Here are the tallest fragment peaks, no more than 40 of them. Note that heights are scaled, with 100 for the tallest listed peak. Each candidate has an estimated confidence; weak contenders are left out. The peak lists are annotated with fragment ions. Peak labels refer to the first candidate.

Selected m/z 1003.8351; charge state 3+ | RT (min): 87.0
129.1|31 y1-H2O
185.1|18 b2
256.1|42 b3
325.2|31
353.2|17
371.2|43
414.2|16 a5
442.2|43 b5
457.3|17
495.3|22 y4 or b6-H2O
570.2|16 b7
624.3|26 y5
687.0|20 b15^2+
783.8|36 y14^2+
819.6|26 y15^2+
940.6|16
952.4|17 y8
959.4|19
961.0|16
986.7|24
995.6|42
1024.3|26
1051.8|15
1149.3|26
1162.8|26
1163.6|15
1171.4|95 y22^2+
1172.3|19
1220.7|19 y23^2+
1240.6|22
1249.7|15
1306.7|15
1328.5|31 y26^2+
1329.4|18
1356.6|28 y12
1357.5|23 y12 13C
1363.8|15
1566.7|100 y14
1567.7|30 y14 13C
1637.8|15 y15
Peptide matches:
1. AIAVSAGVPVVPGTDAPISCLTEAKEFSNK with a calcium ion in place of two protons (+37.947 Da) (unlocalised), probability 40%
2. something unlisted, probability 60%
Measured neutral mass: 3008.483 Da

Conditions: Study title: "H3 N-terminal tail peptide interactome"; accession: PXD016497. Sample organism: Xenopus laevis. The sample: material: egg extract; extract: biotinylated H3.3 N-terminal tail peptide pull-down, streptavidin beads. Cleavage enzyme: trypsin. Acquired on Orbitrap Fusion with HCD. Fragment tolerance: 0.5 m/z.